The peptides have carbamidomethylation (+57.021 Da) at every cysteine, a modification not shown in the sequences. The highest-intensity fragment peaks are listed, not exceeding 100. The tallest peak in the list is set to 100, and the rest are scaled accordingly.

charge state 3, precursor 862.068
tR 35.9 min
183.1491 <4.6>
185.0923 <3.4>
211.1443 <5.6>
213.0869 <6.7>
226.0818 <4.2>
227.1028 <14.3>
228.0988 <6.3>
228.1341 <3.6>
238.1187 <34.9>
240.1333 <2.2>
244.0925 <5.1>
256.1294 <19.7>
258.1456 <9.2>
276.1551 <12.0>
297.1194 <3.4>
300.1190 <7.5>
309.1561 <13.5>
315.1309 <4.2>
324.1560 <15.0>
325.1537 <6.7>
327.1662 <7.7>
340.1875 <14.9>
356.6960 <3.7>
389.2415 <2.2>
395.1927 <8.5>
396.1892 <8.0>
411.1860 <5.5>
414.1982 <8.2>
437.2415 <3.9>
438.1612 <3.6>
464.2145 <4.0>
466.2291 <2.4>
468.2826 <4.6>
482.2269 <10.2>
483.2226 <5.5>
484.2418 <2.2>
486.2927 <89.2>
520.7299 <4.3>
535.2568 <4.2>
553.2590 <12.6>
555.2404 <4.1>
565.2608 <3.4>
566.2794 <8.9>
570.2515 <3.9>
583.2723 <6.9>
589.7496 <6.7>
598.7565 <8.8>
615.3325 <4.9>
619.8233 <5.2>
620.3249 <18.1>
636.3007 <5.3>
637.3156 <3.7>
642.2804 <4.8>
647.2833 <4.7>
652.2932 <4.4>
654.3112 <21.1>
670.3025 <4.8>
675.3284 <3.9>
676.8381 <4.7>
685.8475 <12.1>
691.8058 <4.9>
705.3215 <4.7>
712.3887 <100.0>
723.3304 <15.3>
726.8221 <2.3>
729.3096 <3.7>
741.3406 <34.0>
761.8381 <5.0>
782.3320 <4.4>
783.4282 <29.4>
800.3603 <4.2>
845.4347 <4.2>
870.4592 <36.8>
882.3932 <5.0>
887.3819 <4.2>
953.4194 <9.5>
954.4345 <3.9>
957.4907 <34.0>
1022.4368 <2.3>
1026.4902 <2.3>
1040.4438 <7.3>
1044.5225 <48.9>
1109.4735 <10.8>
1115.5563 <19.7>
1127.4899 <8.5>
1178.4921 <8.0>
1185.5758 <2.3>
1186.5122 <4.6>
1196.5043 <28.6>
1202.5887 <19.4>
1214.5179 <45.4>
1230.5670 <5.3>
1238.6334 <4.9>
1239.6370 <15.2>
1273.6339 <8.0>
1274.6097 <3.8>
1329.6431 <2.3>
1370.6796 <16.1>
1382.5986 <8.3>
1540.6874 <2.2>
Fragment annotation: 276.16 is y2 +EK; 389.24 is y3 +L; 486.29 is y4 +P; 615.33 is y5 +E; 712.39 is y6 +P; 356.70 is y6²⁺; 783.43 is y7 +A; 870.46 is y8 +S; 957.49 is y9 +S; 1044.52 is y10 +S; 1115.56 is y11 +A; 1202.59 is y12 +S; 1273.63 is y13 +A; 637.32 is y13²⁺; 1370.68 is y14 +P; 685.85 is y14²⁺; 395.19 is b4; 482.23 is b5 +S; 553.26 is b6 +A; 654.31 is b7 +T; 741.34 is b8 +S; 953.42 is b10 +PD; 1040.44 is b11 +S; 1127.49 is b12 +S; 1214.52 is b13 +S; 1382.60 is b15 +PA; 1540.69 is b17 +SA; 258.15 is y2-H2O; 468.28 is y4-H2O; 1185.58 is y12-NH3; 676.84 is y14-H2O²⁺; 464.21 is b5-H2O; 535.26 is b6-H2O; 636.30 is b7-H2O; 723.33 is b8-H2O; 1022.44 is b11-H2O; 1109.47 is b12-H2O; 1196.50 is b13-H2O; 183.15 is internal-PL-CO; 185.09 is internal-SP; 211.14 is internal-PL; 213.09 is internal-PD; 227.10 is internal-PE; 238.12 is internal-SPA-H2O; 256.13 is internal-SPA; 300.12 is internal-SPD; 324.16 is internal-PPE; 327.17 is internal-PASA; 340.19 is internal-EPL; 411.19 is internal-PPES; 414.20 is internal-PASAS; 437.24 is internal-PEPL; 566.28 is internal-PEPLE; 583.27 is internal-PPESAT
Candidates:
- APPESATSPDSSSPASASSSAPEPLEK	0.98
Elemental formula: C107H170N28O46; Monoisotopic mass: 2583.1824 Da; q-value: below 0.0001; Taxon: Myxococcus xanthus; Measured neutral mass: 2583.182 Da; Residues the ladder does not order: A1-E4, P9-D10, E26-K27

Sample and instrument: The specimen is from Myxococcus xanthus DK 1622. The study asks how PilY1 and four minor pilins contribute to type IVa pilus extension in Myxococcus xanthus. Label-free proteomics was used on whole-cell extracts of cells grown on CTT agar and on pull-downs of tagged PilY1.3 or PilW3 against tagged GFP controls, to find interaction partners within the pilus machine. Recorded for this sample: strain: DK1622 derivative. The digest was prepared with trypsin. Spectra from Q Exactive.